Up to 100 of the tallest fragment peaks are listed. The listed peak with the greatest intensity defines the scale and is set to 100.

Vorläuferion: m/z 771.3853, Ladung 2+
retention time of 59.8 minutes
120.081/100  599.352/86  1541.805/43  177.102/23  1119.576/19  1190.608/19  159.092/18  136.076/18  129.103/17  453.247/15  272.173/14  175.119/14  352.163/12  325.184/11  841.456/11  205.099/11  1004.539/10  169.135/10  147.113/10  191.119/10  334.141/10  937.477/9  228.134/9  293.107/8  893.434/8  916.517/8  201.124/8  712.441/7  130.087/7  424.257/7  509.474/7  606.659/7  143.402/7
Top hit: GFFADYEIPNLQK, confident, 99%
Calculated monoisotopic mass: 1540.7562 Da
Precursor error: -0.1 ppm
Intensity explained: 65%
Bonds covered: 7 of 12
Protein match: ADP-ribosyl cyclase/cyclic ADP-ribose hydrolase 2 (BST1, Q10588)
Residues: 204-216
Residues whose order the peaks leave open: G1-F2, Y6-E7, P9-Q12
Peak annotations:
147.113 y1
599.352 y5
712.441 y6
1004.539 y8
1119.576 y9
1190.608 y10
205.099 b2
352.163 b3
129.103 y1-18
130.087 y1-17
177.102 a2
228.134 int(NL)
334.141 int(FAD)
453.247 int(PNLQ)
120.081 imm(F)
136.076 imm(Y)

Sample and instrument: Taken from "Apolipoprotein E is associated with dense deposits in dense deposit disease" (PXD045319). The sample comes from Homo sapiens. Sample conditions: material: laser-microdissected glomeruli (FFPE kidney biopsy). Proteolysis: trypsin.